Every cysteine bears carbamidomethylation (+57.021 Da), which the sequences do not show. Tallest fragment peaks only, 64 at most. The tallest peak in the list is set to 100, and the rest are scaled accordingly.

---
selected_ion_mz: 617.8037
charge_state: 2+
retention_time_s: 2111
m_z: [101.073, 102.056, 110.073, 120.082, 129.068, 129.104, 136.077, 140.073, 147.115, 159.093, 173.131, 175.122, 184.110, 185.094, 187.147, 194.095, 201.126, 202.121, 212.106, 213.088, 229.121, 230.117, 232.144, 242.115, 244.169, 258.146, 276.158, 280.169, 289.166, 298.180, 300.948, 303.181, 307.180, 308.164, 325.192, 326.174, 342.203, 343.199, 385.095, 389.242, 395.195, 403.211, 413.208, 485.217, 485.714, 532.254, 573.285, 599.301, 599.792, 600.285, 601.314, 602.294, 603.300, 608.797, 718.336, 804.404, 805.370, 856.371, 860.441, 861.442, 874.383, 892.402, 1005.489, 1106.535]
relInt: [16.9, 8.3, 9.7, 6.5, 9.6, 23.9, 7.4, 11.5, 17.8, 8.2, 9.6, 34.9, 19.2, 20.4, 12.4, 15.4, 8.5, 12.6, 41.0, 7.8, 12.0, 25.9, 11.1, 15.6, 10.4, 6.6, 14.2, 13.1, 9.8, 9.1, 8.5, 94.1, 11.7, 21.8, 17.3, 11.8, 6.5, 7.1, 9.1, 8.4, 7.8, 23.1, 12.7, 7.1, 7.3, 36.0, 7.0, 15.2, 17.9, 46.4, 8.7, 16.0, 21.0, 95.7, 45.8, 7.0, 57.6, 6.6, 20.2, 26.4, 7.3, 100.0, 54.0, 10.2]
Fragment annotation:
  892.402 y7+
  608.797 parent-H2O++
  805.370 y6+
  1005.489 y8+
  718.336 y5+
  212.106 b2-H2O+
  532.254 y4+
  175.122 y1+
  230.117 b2+
  403.211 y3+
  325.192 b3-H2O+
  101.073 a1+
  413.208 b4-NH3+
  202.121 a2+
  326.174 b3-NH3+
  1106.535 y9+
  289.166 y2+
  173.131 internal IS-CO
  201.126 internal IS
  102.056 E immonium
  159.093 W immonium
  213.088 b2-NH3+
  343.199 b3+
Best match: QTISSWENNR
Match confidence: firm
Alternatives: none found
PTMs: none
Formula: C51H79N17O19
Monoisotopic mass: 1233.5738 Da
Precursor error: +15.4 ppm
Intensity explained: 51%
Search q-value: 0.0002
Protein: DUF3955 domain-containing protein (RAK27_10060, A0AAW9JZG4)
Location: 30-39

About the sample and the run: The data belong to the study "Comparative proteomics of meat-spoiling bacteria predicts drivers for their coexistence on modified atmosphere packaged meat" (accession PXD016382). The sample: material: bacterial cells; medium: meat simulation medium; time: exponential growth phase. Proteins were cut into peptides with trypsin. Mass spectrometer Q Exactive HF-X, fragmentation HCD.